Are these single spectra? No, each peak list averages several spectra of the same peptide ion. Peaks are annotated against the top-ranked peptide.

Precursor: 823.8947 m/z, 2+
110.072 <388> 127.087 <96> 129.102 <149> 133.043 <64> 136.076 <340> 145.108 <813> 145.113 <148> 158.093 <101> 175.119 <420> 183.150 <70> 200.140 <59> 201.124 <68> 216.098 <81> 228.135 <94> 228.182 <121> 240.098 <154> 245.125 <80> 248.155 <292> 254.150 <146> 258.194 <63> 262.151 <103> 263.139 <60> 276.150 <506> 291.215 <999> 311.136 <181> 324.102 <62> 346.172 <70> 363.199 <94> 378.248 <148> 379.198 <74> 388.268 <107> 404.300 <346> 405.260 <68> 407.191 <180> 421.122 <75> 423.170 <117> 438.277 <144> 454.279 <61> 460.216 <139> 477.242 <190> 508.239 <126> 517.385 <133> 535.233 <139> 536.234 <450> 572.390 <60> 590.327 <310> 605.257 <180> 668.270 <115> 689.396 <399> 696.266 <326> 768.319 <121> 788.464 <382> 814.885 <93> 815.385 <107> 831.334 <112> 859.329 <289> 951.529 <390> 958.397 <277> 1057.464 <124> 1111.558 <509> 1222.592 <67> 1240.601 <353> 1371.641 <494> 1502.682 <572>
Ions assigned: {"133.04": "immonium C(cam)", "136.08": "immonium Y", "145.11": "cleaved tag", "158.09": "y1-NH3", "175.12": "y1", "200.14": "internal LN-CO", "216.10": "internal NT", "228.14": "internal LN", "245.13": "y2-NH3", "248.16": "a1", "262.15": "y2", "263.14": "internal YV", "276.15": "b1", "324.10": "internal C(cam)Y", "346.17": "y3-NH3", "363.20": "y3", "379.20": "a2", "407.19": "b2", "421.12": "internal MEC(cam)", "423.17": "internal C(cam)YV", "460.22": "y4-NH3", "477.24": "y4", "508.24": "a3", "536.23": "b3", "590.33": "y5", "668.27": "a4", "689.40": "y6", "696.27": "b4", "788.46": "y7", "814.89": "p-H2O 2+", "815.39": "p-NH3 2+", "831.33": "a5", "859.33": "b5", "951.53": "y8", "958.40": "b6", "1057.46": "b7", "1111.56": "y9", "1222.59": "y10-H2O", "1240.60": "y10", "1371.64": "y11"}
Best match: (itraq4)-MMEC(cam)YVVLNTSR (secure, 99%)
Chemical formula: C66[13C]3H115N18[15N]O21S3
Matched intensity: 66%
Backbone bonds with an ion: 11 of 11

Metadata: Source organism: Plasmodium falciparum. The method of fragmentation was HCD.